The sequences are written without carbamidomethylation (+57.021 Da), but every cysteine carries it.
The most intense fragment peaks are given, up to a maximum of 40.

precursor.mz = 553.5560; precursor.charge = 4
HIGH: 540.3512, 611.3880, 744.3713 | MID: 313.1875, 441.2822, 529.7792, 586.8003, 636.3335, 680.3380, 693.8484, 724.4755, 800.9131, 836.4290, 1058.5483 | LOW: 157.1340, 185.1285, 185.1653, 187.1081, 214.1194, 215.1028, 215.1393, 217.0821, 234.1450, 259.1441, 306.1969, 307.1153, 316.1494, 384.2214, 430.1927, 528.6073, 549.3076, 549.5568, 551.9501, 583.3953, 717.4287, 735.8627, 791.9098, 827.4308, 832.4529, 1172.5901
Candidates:
* KVAAAVALTDVNPEDKQNLSK | near certain
Mods: none
Precursor error: +1.9 ppm
Cleavages seen: 11 of 20
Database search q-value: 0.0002
From protein: 60S ribosomal protein L7a (WBGene00273419, A0A454XY42)
Residues: 223-243
Species: Pristionchus pacificus
Observed mass: 2210.195 Da
Residues whose order the peaks leave open: K1-A5, P13-E14, K16-L19, S20-K21
Peak labels: [(744.37, "y13++"), (611.39, "b7"), (540.35, "b6"), (1058.55, "y9"), (693.85, "y12++"), (441.28, "b5"), (529.78, "y9++"), (636.33, "y11++"), (800.91, "y14++"), (586.80, "y10++"), (836.43, "y15++"), (724.48, "b8"), (313.19, "internal VAAA"), (217.08, "internal TD"), (827.43, "y15-H2O++"), (214.12, "internal VN"), (234.15, "y2"), (306.20, "b7++"), (1172.59, "y10"), (791.91, "y14-H2O++"), (583.40, "a7"), (157.13, "internal AL-CO"), (316.15, "internal TDV"), (735.86, "y13-NH3++"), (430.19, "internal TDVN"), (187.11, "internal DV-CO"), (717.43, "y6"), (832.45, "y7"), (185.13, "internal AL"), (215.10, "internal DV"), (215.14, "internal LT")]

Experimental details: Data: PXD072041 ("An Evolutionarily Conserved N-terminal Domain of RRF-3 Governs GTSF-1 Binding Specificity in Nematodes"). The study covers Caenorhabditis briggsae and Pristionchus pacificus. Gravid adult lysate immunoprecipitation; short SDS-PAGE run, in-gel trypsin digestion, StageTip desalting; nano-LC C18 94 min gradient on Q Exactive Plus, top 10 data-dependent acquisition, label-free quantification with MaxQuant. Experimental condition: material: whole animals (gravid adults); genotype: wild type; treatment: IgG control (rabbit IgG); time: adult; extract: immunoprecipitation. Proteins were digested with trypsin. How were the spectra acquired? On Q Exactive Plus, using HCD.